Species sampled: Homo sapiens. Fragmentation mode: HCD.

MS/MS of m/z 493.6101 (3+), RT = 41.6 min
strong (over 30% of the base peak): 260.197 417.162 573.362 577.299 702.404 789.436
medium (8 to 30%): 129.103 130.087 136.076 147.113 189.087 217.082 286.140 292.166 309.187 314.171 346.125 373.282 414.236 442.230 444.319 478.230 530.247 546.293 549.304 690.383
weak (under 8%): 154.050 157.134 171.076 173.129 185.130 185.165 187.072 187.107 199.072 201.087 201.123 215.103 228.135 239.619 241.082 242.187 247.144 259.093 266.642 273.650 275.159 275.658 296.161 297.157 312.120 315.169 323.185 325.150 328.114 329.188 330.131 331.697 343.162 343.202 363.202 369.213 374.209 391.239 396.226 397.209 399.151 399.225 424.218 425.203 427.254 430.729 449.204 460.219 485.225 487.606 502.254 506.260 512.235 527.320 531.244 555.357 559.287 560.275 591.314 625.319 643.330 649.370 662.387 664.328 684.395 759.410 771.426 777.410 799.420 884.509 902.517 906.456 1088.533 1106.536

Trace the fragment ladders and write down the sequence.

The precursor has m/z 493.6101 and charge 3+, which gives a neutral mass of 1477.808 Da.

With water plus a proton (19.018) as the starting point, the y ladder from the C-terminus reads:
y1 147.113: +128.095 = K
y2 260.197: +113.084 = L/I
y3 373.282: +113.085 = L/I
y4 444.319: +71.037 = A
y5 573.362: +129.043 = E
y6 702.404: +129.042 = E
y7 789.436: +87.032 = S
y8 902.517: +113.081 = L/I
Interval from the last y ion to the full peptide (MH+): 576.30 = a stretch that the mass alone does not identify

For the b series, read from the N-terminus and start from a proton (1.007):
b2 292.166: +291.159 = tentatively K + Y, order unknown
b3 363.202: +71.036 = A
b4 478.230: +115.028 = D
b5 577.299: +99.069 = V
b6 690.383: +113.084 = L/I
b7 777.410: +87.027 = S
b8 906.456: +129.046 = E
b10 1106.536: +200.080 = tentatively A + E, order unknown
Beyond the last b ion, up to the whole peptide (MH+, less water): 354.27 = a stretch that the mass alone does not identify

Result: <gap 291.159>ADVLSEEALLK, incomplete where a mass is shown. Leu and Ile weigh the same, so both are written L.

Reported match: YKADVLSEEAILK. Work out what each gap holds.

YK weighs 291.158, for the gap of 291.159.
Calculated mass 1477.803 Da; observed 1477.808 Da.

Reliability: firm, 99%
Annotated peaks:
  129.10 y1-H2O
  130.09 y1-NH3
  136.08 Imm-Y
  147.11 y1
  157.13 internal AI-CO
  173.13 internal LS-CO
  185.13 internal AI
  187.07 internal AD
  187.11 internal DV-CO
  189.09 internal SE-CO
  199.07 internal SE-H2O
  201.09 internal EA
  201.12 internal LS
  215.10 internal DV
  217.08 internal SE
  239.62 b4++
  241.08 internal EE-H2O
  242.19 y2-H2O
  259.09 internal EE
  260.20 y2
  286.14 internal ADV
  292.17 b2
  296.16 internal EAI-H2O
  312.12 internal EEA-H2O
  314.17 internal EAI
  315.17 internal KAD
  328.11 internal SEE-H2O
  330.13 internal EEA
  346.13 internal SEE
  363.20 b3
  373.28 y3
  399.23 internal ADVL
  414.24 internal KADV
  417.16 internal SEEA
  427.25 internal EAIL
  444.32 y4
  460.22 b4-H2O
  478.23 b4
  487.61 p-H2O+++
  549.30 a5
  559.29 b5-H2O
  560.28 b5-NH3
  573.36 y5
  577.30 b5
  649.37 y12-H2O++
  662.39 a6
  684.40 y6-H2O
  690.38 b6
  702.40 y6
  759.41 b7-H2O
  771.43 y7-H2O
  777.41 b7
  789.44 y7
  884.51 y8-H2O
  902.52 y8
  906.46 b8
  1088.53 b10-H2O
  1106.54 b10